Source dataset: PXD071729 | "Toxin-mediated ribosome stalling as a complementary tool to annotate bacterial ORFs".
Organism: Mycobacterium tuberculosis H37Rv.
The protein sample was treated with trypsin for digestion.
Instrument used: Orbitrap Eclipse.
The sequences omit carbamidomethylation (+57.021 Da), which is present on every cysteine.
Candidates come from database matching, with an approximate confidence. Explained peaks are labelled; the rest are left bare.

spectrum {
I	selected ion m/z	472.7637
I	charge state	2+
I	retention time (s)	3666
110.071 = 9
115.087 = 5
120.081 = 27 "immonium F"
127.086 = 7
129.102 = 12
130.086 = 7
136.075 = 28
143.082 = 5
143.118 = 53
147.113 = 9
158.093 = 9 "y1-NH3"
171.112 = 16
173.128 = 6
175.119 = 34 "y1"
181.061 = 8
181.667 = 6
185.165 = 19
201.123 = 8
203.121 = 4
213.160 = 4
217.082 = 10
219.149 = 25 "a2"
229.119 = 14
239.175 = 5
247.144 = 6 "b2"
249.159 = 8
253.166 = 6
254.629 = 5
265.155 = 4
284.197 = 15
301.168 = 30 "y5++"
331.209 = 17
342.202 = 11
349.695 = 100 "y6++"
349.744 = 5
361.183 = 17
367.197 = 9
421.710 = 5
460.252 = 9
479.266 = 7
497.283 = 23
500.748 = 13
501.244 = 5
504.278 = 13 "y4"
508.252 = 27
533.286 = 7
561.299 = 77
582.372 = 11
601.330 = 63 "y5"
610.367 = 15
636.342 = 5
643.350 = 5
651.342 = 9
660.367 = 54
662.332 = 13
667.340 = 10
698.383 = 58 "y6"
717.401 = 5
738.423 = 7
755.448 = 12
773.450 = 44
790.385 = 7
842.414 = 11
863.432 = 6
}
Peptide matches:
1. FVPPSIER, confident
Calculated monoisotopic mass: 943.5127 Da
Explained intensity: 34%
Cleavages seen: 4 of 7
Protein: Methanethiol S-methyltransferase (mddA, O05883)
Observed mass: 943.513 Da
Stretches of unproven order: F1-V2, S5-E7